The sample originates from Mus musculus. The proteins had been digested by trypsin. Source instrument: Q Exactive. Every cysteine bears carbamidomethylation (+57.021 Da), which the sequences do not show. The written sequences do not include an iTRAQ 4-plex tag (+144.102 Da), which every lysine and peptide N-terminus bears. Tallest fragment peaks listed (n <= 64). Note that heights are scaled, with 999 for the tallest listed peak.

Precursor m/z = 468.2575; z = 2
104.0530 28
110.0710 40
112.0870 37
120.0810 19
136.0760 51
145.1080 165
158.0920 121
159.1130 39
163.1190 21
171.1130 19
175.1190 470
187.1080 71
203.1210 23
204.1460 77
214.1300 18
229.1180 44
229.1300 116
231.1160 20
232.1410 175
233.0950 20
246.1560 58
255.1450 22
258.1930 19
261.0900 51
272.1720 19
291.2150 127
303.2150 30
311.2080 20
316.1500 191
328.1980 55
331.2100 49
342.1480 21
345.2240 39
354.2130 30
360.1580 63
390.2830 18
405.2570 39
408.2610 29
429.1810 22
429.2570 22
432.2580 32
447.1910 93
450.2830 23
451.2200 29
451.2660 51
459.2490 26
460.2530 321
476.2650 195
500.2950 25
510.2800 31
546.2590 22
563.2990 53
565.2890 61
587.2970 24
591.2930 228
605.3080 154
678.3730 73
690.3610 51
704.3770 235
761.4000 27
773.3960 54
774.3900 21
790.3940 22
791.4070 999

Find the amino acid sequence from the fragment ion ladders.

The neutral mass of the precursor (m/z 468.2575, 2+) is 934.500 Da.

y ions read from the C-terminal end; the starting point is water plus a proton (19.018):
y1 175.1190: +156.1012 = R
y2 246.1560: +71.0370 = A
y3 345.2240: +99.0680 = V
y4 476.2650: +131.0410 = M
y5 605.3080: +129.0430 = E
y6 704.3770: +99.0690 = V
What is left from the last y ion to MH+: 231.13 = S with the terminal +144.10

b series, N-terminal end first, starting from the mass of a proton (1.007):
b1 232.1410: +231.1337 = S with the terminal +144.10
b2 331.2100: +99.0690 = V
b3 460.2530: +129.0430 = E
b4 591.2930: +131.0400 = M
b5 690.3610: +99.0680 = V
b6 761.4000: +71.0390 = A
Last b -> MH+ - H2O (whole peptide): 156.10 = R

Matched peptide: SVEMVAR. Calculated mass: 934.503 Da.

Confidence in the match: confident, 99%
Ions assigned: 175.1190 is y(1); 246.1560 is y(2); 345.2240 is y(3); 476.2650 is y(4); 605.3080 is y(5); 704.3770 is y(6); 232.1410 is b(1); 331.2100 is b(2); 460.2530 is b(3); 591.2930 is b(4); 690.3610 is b(5); 761.4000 is b(6); 158.0920 is y(1)-NH3; 229.1300 is y(2)-NH3; 328.1980 is y(3)-NH3; 587.2970 is y(5)-H2O; 204.1460 is a(1); 303.2150 is a(2); 432.2580 is a(3); 563.2990 is a(4); 459.2490 is precursor-H2O++; 171.1130 is internal VA; 203.1210 is internal MV-CO; 229.1180 is internal VE; 231.1160 is internal MV; 233.0950 is internal EM-CO; 261.0900 is internal EM; 342.1480 is internal VEM-H2O; 360.1580 is internal VEM; 104.0530 is M immonium; 112.0870 is R-NH3 immonium; 145.1080 is whole tag